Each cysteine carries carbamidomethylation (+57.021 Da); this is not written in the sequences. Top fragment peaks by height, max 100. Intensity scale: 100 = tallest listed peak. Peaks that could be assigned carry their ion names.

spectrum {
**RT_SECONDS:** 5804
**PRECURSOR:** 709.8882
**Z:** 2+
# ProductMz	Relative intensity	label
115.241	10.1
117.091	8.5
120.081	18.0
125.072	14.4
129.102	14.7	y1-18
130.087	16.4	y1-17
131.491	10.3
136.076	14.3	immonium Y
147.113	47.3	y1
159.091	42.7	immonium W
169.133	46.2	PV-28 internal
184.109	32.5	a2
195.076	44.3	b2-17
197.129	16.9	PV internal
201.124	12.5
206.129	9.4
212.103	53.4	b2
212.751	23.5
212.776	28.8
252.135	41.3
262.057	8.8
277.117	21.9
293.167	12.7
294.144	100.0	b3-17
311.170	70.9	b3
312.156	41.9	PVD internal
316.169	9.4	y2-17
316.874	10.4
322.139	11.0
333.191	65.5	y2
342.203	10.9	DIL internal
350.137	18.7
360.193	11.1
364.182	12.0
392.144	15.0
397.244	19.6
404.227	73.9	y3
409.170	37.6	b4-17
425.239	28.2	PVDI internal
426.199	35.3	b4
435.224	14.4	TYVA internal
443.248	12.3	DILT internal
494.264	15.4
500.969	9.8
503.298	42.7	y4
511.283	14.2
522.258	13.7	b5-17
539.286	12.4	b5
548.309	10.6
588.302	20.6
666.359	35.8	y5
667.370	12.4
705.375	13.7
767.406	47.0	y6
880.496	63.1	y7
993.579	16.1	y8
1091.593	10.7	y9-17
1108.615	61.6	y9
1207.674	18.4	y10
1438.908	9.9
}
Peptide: NPVDILTYVAWK
Chance of being right: 0.99
Modifications: none
Precursor neutral mass: 1417.762 Da
Specificity: one end was not made by the enzyme

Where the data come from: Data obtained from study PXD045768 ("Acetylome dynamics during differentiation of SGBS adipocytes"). Species: Homo sapiens. The sample: strain: SGBS; material: differentiating adipocytes (cells); treatment: adipogenic differentiation; extract: acetyl-lysine immunoaffinity enriched peptides. The sample was digested using trypsin. Spectra from Q Exactive HF.